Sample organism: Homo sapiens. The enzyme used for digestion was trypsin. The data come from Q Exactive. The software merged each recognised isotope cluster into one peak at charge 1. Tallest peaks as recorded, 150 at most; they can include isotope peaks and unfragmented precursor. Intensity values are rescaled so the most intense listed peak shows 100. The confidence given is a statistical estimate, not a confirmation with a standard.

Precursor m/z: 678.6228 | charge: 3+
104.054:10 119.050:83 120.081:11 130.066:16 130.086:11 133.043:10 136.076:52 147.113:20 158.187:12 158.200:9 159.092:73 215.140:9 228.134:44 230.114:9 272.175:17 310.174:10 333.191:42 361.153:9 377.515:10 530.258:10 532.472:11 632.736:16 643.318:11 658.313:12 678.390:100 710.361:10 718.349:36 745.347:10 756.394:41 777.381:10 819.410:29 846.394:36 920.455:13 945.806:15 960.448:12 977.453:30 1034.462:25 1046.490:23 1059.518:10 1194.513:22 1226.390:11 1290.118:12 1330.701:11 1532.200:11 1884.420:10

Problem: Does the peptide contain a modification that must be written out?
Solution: Yes, the peptide bears carbamidomethylation on C8.

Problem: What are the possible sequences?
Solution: AAYSNFWC(+57.02)GMTSQGYYK (prob. 99%)

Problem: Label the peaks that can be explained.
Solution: 104.054 imm. M, 120.081 imm. F, 130.086 y1-NH3, 133.043 imm. C(cam), 136.076 imm. Y, 147.113 y1, 159.092 imm. W, 310.174 y2, 530.258 y4, 658.313 y5, 745.347 y6, 846.394 y7, 977.453 y8, 1034.462 y9

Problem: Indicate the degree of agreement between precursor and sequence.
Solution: Calculated m/z 678.6222 implies an error of +0.9 ppm.

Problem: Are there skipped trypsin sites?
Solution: Zero.

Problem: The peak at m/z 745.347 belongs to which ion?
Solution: The signal at m/z 745.347 is annotated y6: the last 6 residues (SQGYYK), charge 1+.

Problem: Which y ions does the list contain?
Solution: y1, y2, y4, y5, y6, y7, y8 and y9.